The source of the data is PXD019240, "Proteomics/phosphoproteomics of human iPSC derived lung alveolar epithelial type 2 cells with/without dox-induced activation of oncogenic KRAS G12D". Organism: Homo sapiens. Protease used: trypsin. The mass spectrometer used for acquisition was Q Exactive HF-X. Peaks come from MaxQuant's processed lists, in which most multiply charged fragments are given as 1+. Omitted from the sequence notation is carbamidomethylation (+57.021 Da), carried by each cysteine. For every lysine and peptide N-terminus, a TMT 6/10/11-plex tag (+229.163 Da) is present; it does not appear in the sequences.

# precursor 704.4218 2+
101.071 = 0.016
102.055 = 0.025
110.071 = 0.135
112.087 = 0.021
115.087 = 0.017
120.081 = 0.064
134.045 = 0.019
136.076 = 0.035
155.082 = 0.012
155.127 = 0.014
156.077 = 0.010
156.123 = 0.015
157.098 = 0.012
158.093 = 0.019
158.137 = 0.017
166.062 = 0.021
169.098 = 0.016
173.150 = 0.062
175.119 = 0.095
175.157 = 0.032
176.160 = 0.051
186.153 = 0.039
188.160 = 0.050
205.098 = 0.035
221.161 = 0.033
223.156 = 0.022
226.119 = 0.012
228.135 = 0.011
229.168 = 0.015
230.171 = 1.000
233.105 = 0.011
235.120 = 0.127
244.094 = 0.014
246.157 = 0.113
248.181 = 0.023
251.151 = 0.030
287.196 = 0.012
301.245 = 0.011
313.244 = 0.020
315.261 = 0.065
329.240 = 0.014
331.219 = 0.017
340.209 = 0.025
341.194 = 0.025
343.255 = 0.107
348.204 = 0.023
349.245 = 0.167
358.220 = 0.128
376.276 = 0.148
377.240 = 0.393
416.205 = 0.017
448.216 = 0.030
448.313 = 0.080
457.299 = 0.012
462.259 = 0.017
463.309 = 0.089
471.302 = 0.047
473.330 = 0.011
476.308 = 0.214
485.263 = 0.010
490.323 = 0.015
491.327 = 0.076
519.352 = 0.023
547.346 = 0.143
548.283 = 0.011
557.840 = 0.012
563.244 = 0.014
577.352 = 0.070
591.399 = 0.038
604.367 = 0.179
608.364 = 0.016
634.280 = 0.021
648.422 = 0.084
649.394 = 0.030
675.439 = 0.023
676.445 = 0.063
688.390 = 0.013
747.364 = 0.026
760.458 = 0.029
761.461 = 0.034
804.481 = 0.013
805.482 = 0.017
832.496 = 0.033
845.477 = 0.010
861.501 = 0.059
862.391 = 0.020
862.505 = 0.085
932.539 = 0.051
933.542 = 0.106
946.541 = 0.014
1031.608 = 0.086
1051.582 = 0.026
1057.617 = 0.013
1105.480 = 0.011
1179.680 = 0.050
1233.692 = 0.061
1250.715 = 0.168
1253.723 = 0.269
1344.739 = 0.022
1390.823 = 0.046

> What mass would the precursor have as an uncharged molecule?
1406.829 Da, from (m/z − 1.00728) × 2.

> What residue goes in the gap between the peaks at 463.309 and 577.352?
Taking the difference yields 114.043, in agreement with asparagine (N), residue mass 114.043.

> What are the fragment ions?
imm F	120.081
int VAG	228.135
whole tag	230.171
a1+	349.245
y1+	376.276
b1+	377.240
a2+	448.313
y2+	463.309
b2+	476.308
a3+	519.352
b3+	547.346
y3+	577.352
b4+	604.367
y5-NH3+	688.390
b6+	760.458
y6+	804.481
y7+	861.501
y8+	932.539
y9+	1031.608

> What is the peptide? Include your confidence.
FVAGVGANSK
ID confidence: 0.99
Alternative assignments: none found

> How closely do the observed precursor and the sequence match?
Computed m/z 704.4216, giving +0.2 ppm error.

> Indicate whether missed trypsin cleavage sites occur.
No.